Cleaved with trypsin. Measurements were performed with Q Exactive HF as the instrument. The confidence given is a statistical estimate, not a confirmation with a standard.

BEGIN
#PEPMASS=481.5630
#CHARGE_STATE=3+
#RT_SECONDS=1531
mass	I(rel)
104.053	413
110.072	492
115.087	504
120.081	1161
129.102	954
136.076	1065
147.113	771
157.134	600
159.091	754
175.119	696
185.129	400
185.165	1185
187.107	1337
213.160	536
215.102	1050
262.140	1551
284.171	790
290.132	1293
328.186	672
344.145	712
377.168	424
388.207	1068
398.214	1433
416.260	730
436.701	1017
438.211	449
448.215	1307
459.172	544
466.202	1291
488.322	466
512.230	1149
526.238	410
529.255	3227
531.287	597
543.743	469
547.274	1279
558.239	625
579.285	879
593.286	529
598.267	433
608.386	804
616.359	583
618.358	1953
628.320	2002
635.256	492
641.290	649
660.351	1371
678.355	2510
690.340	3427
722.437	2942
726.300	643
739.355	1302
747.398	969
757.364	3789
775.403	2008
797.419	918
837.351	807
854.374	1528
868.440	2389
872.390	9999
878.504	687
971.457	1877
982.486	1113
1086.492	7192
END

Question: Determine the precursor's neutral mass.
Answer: Computed: 1441.667 Da. Method: (m/z − 1.00728) × 3.

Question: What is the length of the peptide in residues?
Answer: Residue count: 13.

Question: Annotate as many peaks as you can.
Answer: 147.113 [y1] | 262.140 [y2] | 377.168 [y3] | 547.274 [y5] | 660.351 [y6] | 797.419 [y7] | 868.440 [y8] | 129.102 [y1-H2O] | 529.255 [y5-H2O] | 290.132 [a2] | 104.053 [Imm-M] | 110.072 [Imm-H] | 159.091 [Imm-W]

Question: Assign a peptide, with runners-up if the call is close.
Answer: MWDAAAHLVADDK
Estimated probability: 99%
Other possibilities: n/a
Further peaks fit a co-eluting peptide: AAIVDVDEVMNHK/3 at m/z 480.91, with 284.171 [y2] | 398.214 [y3] | 628.320 [y5] | 757.364 [y6] | 872.390 [y7] | 971.457 [y8] | 1086.492 [y9]